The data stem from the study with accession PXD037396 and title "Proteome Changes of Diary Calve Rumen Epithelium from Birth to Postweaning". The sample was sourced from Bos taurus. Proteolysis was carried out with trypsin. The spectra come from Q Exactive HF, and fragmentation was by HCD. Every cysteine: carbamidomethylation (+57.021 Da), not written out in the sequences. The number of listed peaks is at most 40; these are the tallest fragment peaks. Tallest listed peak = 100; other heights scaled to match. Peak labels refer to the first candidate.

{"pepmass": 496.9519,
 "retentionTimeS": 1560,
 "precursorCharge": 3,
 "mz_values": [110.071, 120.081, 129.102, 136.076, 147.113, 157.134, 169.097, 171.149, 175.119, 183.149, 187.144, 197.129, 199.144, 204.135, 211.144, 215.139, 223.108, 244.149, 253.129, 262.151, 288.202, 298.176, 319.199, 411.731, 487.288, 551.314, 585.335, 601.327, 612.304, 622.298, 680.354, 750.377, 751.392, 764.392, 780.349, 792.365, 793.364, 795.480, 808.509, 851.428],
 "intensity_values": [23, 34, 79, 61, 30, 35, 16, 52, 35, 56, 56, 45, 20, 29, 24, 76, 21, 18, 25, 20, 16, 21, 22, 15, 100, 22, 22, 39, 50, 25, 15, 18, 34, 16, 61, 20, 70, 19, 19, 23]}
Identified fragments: 147.11: y1 +K; 319.20: y3 +TA; 487.29: y5 +PA; 244.15: y5^2; 601.33: y6 +N; 764.39: y7 +Y; 851.43: y8 +S; 129.10: y1-18; 298.18: internal-PLS; 136.08: immonium Y
Possible peptides:
1. LKPLSVSYNPATAK (high, 90%)
Formula: C68H113N17O20
Monoisotopic mass: 1487.8348 Da
Mass error: -0.6 ppm
Order taken from the database: L1-V6, P10-A11, T12-A13